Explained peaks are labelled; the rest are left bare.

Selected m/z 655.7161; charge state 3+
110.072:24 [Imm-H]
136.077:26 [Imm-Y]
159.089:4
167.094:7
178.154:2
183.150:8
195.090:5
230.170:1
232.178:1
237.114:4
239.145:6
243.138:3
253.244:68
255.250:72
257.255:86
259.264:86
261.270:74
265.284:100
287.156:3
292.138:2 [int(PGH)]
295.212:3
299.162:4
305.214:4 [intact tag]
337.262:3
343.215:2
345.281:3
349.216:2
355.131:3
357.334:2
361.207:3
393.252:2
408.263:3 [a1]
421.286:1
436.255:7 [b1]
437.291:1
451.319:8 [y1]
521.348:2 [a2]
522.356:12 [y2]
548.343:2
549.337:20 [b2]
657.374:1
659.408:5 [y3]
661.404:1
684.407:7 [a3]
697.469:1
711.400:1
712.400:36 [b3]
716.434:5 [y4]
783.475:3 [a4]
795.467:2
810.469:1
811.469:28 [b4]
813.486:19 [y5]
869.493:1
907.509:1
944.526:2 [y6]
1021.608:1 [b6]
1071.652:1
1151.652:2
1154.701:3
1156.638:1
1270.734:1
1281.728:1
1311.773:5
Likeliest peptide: [+304.2071]-MLYVPIMPGHAK[+304.2071] (confidence 99%)
Calculated mass: 1964.1237 Da
Intensity explained: 27%
Measured neutral mass: 1964.126 Da
Order not shown by the fragments: P5-I6

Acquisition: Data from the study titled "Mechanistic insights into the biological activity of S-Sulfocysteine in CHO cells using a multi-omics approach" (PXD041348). Taxonomy: Cricetulus griseus. Conditions of this sample: run type: fraction series; strain: CHO-K1 GS; material: cells; extract: tryptic peptides, high pH reversed-phase fraction; fraction: fraction 4. Digest: trypsin. Data were collected on timsTOF Pro.